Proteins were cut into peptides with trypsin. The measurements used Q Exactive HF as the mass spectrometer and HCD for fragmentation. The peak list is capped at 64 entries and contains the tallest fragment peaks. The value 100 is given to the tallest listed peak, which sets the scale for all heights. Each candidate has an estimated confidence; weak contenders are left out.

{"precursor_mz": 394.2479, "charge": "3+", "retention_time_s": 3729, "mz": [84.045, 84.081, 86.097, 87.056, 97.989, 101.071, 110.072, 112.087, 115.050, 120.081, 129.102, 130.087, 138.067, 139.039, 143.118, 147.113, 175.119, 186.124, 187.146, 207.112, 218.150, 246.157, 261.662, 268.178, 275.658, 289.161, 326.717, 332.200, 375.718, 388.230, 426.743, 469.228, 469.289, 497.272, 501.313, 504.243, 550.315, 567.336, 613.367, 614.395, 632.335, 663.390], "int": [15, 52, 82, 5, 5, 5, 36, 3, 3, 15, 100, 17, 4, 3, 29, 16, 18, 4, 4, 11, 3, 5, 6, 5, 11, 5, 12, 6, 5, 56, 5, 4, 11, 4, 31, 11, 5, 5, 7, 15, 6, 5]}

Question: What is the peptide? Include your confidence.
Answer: KRPGQLIVNR (confidence 99%)

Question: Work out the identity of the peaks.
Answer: y(1) 175.119; y(2) 289.161; y(3) 388.230; y(4) 501.313; y(5) 614.395; b(5) 567.336; b(2)-NH3 268.178; b(5)-NH3 550.315; b(5)-NH3^2 275.658; b(6)-NH3 663.390; b(6)-NH3^2 332.200; imm Q-NH3 84.045; imm K-NH3 84.081; imm L/I 86.097; imm N 87.056; imm Q 101.071; imm R-NH3 112.087